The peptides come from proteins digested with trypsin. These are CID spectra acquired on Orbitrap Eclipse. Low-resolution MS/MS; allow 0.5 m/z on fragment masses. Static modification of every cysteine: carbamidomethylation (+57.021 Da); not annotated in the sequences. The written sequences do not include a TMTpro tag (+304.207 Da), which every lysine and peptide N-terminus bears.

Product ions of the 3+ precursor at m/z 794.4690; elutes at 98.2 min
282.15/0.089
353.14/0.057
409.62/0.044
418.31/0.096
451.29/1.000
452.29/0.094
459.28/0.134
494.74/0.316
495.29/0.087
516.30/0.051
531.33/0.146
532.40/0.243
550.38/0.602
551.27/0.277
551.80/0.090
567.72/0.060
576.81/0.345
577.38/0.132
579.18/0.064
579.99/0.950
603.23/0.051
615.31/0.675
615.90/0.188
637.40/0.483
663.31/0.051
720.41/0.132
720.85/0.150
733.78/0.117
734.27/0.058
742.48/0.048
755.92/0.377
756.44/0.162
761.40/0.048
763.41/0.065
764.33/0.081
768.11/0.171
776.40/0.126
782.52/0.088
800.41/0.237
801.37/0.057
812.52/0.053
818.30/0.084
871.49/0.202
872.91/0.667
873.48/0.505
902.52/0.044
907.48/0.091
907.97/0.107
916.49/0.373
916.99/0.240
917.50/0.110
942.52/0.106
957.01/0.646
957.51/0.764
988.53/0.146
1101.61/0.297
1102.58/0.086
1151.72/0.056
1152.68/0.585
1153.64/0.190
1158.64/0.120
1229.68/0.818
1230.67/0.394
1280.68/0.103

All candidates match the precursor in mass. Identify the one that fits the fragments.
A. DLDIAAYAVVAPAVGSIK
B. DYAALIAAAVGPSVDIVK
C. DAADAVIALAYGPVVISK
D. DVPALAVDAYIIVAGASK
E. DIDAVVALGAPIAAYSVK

(E)

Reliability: 99%
Fragment matches: y1+ = 451.29, y2+ = 550.38, y3+ = 637.40, y5+ = 871.49, y6+ = 942.52, y8+ = 1152.68, y8++ = 576.81, y10+ = 1280.68, b5+ = 818.30, b6++ = 459.28, b7+ = 988.53, b7++ = 494.74, b8+ = 1101.61, b9+ = 1158.64, b9++ = 579.99, b10+ = 1229.68, b10++ = 615.31, b12++ = 720.85, b13++ = 755.92, b15++ = 872.91, b16++ = 916.49, y2-H2O+ = 532.40, b2-NH3+ = 516.30, b16-H2O++ = 907.48, b17-H2O++ = 957.01, y4+ or b5-H2O+ = 800.41, y1+ iso1 = 452.29, y2+ iso1 = 551.27, b8+ iso1 = 1102.58, y8+ iso1 = 1153.64, b10+ iso1 = 1230.67